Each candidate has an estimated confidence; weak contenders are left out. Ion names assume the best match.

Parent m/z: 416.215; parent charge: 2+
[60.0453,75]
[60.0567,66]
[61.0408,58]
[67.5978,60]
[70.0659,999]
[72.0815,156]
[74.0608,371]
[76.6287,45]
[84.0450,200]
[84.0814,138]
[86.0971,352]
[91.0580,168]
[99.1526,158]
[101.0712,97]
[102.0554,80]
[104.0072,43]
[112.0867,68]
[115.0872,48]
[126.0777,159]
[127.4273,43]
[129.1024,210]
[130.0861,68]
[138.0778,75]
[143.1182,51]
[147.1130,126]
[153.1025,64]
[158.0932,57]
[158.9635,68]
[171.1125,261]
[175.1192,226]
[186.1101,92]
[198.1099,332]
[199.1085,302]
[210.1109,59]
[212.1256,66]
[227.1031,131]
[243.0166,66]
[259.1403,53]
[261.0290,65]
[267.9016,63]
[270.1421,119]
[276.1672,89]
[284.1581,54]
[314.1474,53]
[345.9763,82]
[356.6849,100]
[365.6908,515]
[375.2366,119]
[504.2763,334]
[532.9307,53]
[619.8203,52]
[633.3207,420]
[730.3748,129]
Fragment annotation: 175.1192 is y1+ +R, 276.1672 is y2+ +T, 375.2366 is y3+ +V, 504.2763 is y4+ +E, 633.3207 is y5+ +E, 730.3748 is y6+ +P, 365.6908 is y6++, 199.1085 is b2+ +TP, 158.0932 is y1-NH3+, 259.1403 is y2-NH3+, 356.6849 is y6-H2O++, 74.0608 is a1+, 171.1125 is a2+, 227.1031 is PE internal, 70.0659 is immonium P, 72.0815 is immonium V, 84.0450 is immonium E-H2O, 102.0554 is immonium E, 112.0867 is immonium R-NH3
Candidate: TPEEVTR (confident)
PTMs: none | Chemical formula: C34H58N10O14 | Intensity explained: 58% | Bond coverage: 6 of 6 | Observed mass: 830.415 Da | Order taken from the database: none

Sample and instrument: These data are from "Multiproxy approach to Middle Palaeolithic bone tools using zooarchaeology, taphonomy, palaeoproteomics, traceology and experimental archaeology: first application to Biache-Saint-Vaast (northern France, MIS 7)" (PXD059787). Digestion: trypsin. Fragment ions were generated by HCD.